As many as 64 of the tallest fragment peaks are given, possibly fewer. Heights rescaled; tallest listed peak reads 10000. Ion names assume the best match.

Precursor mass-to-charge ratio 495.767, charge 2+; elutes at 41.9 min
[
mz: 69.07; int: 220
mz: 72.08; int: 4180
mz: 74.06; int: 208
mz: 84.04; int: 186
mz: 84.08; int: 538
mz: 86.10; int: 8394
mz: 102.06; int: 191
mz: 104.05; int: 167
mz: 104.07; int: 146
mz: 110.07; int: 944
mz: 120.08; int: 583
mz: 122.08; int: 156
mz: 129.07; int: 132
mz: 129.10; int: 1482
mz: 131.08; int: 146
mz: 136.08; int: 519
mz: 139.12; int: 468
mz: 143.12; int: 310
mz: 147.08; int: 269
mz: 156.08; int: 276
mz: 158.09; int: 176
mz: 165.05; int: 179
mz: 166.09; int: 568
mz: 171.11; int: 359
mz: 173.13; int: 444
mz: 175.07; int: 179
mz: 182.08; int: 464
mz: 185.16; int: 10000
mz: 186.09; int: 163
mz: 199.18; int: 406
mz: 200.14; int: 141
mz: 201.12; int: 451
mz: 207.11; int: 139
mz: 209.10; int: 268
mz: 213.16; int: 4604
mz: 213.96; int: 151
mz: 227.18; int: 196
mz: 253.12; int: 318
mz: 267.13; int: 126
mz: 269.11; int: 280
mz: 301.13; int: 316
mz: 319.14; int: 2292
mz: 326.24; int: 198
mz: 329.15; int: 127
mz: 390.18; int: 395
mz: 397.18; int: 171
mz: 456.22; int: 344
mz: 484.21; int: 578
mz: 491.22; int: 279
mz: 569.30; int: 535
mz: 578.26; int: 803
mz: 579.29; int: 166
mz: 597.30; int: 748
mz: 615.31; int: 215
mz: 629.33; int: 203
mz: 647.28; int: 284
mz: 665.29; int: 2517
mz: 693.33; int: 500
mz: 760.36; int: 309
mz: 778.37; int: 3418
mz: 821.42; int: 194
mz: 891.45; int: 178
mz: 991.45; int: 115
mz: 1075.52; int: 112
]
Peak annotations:
y(1) +Y: 182.08
y(2) +H: 319.14
y(3) +A: 390.18
y(4) +T: 491.22
y(5) +S: 578.26
y(6) +S: 665.29
y(7) +I: 778.37
y(8) +I: 891.45
b(2) +VI: 213.16
b(3) +I: 326.24
y(2)-H2O: 301.13
y(6)-H2O: 647.28
y(7)-H2O: 760.36
a(2): 185.16
int SS-CO: 147.08
int IS-CO: 173.13
int SS: 175.07
int II-CO: 199.18
int IS: 201.12
int AH: 209.10
int II: 227.18
int STAH: 397.18
V immonium: 72.08
T immonium: 74.06
L/I immonium: 86.10
H immonium: 110.07
Y immonium: 136.08
Ranked matches: {"VIISSTAHY": "secure"}
Monoisotopic mass: 989.5182 Da; Intensity explained: 79%; Backbone bonds with an ion: 8 of 8; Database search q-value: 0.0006; Source protein: Threonine synthase-like 1 (THNSL1, Q8IYQ7); Position in protein: 660-668; Organism: Homo sapiens; Precursor neutral mass: 989.519 Da; Stretches of unproven order: none

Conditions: Species in the dataset: Homo sapiens and Human immunodeficiency virus 1. These are peptides measured without any protease digest. The instrument in this experiment was Q Exactive HF.